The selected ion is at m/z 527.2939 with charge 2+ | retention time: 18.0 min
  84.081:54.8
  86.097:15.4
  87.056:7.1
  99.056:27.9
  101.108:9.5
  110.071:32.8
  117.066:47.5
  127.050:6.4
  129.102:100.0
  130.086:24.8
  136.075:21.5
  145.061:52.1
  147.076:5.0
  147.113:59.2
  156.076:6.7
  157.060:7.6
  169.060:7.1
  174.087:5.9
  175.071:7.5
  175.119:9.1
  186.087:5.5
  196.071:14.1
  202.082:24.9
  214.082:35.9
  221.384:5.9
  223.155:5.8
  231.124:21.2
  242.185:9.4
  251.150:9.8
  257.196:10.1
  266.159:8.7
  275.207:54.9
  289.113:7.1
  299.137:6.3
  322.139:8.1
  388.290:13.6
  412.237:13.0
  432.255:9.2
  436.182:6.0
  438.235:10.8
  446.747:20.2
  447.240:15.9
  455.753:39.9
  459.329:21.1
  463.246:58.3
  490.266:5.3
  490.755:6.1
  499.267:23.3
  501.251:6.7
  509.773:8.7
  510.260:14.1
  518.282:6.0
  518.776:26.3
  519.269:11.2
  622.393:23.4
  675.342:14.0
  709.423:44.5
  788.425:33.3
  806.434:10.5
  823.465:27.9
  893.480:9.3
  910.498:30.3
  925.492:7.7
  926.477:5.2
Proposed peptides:
1. KHLQDLSGR | confident
Chemical formula: C44H76N16O14; Mass error: +0.5 ppm; Protein: Alpha-2-macroglobulin receptor-associated protein (LRPAP1, P30533)
Fragment matches: 84.08 (imm(K-NH3)); 86.10 (imm(L/I)); 101.11 (a1+); 110.07 (imm(H)); 175.12 (y1+); 266.16 (b2+); 432.26 (y4+); 463.25 (y8++); 518.28 (precursor-H2O++); 518.78 (precursor-NH3++); 675.34 (y6+); 788.43 (y7+); 925.49 (y8+)
Likely co-fragmented peptide: GSSNSYAIKK, 2+, precursor 527.78. Ions: 145.06 (b2+); 147.11 (y1+); 275.21 (y2+); 388.29 (y3+); 459.33 (y4+); 622.39 (y5+); 709.42 (y6+); 823.47 (y7+); 910.50 (y8+)

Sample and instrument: Derived from Homo sapiens. Sample conditions: strain: HEK293; material: cell lysate; extract: GFP-Trap affinity pull-down. The proteins had been digested by trypsin. Instrument used: Q Exactive HF-X. Fragmentation used: HCD.